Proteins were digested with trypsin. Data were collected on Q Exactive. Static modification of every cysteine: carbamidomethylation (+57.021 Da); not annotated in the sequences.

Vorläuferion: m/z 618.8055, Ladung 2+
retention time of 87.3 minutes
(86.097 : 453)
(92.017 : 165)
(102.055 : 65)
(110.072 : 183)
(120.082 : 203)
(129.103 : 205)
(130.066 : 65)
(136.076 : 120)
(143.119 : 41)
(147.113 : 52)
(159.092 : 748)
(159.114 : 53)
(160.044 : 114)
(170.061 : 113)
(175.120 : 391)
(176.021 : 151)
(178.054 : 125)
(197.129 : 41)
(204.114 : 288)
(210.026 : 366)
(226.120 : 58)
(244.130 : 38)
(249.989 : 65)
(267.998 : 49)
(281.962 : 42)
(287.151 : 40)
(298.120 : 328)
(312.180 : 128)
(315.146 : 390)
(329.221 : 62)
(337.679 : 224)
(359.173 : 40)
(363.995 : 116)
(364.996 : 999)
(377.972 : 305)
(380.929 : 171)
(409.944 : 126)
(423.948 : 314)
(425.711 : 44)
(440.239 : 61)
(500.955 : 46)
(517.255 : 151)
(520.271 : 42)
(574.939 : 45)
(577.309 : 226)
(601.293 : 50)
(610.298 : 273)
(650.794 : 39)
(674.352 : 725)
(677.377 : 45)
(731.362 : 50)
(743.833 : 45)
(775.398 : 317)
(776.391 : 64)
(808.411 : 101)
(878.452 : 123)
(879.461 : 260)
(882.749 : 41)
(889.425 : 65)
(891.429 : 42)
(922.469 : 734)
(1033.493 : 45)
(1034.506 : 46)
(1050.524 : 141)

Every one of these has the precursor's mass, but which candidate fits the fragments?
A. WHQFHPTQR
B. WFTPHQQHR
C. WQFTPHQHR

C, sequence WQFTPHQHR.

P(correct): 99%
Annotation:
y1	175.120
y2	312.180
y3	440.239
y5	674.352
y5^2	337.679
y6	775.398
y7	922.469
y8	1050.524
b2	315.146
y8-NH3	1033.493
y8-NH3^2	517.255
b2-NH3	298.120
a2	287.151
precursor-NH3^2	610.298
Imm-H	110.072
Imm-F	120.082
Imm-W	159.092
y8-NH3 13C	1034.506